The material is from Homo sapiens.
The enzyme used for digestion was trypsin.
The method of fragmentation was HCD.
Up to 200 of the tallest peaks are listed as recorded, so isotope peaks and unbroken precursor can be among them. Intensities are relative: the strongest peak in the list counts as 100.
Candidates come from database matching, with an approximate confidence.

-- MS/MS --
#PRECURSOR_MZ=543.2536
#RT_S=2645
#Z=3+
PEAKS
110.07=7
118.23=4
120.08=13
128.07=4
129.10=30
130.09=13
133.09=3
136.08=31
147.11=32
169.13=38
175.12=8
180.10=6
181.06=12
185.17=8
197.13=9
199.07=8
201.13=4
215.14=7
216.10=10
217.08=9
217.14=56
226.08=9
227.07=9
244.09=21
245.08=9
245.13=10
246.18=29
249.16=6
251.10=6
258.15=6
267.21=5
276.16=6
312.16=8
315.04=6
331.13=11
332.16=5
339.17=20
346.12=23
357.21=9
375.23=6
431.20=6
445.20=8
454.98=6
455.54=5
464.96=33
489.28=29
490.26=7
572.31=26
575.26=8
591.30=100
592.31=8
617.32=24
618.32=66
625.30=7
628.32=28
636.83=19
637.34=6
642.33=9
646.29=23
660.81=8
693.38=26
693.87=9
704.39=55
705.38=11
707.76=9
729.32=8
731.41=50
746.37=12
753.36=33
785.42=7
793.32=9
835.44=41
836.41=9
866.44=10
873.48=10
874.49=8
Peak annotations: 147.11 (y1 +K) | 246.18 (y2 +V) | 375.23 (y3 +E) | 490.26 (y4 +D) | 591.30 (y5 +T) | 704.39 (y6 +I) | 835.44 (y7 +M) | 245.13 (b2 +IM) | 332.16 (b3 +S) | 575.26 (b5 +QD) | 646.29 (b6 +A) | 793.32 (b7 +M[Oxidation]) | 129.10 (y1-H2O) | 130.09 (y1-NH3) | 357.21 (y3-H2O) | 217.14 (a2) | 331.13 (internal-SQD) | 346.12 (internal-TDE) | 445.20 (internal-TDEV) | 592.31 (y5 13C)
Candidates: {"IMSQDAM[Oxidation]MITDEVK": "95%"}
Molecular formula: C66H114N16O25S3
Theoretical neutral mass: 1626.7303 Da
Mass error: +5.3 ppm
Share of listed intensity explained: 39%
Bonds covered: 11 of 13
Source protein: Coiled-coil domain-containing protein 183 (CCDC183, Q5T5S1)
Species: Homo sapiens
Residues the ladder does not order: I1-M2, Q4-D5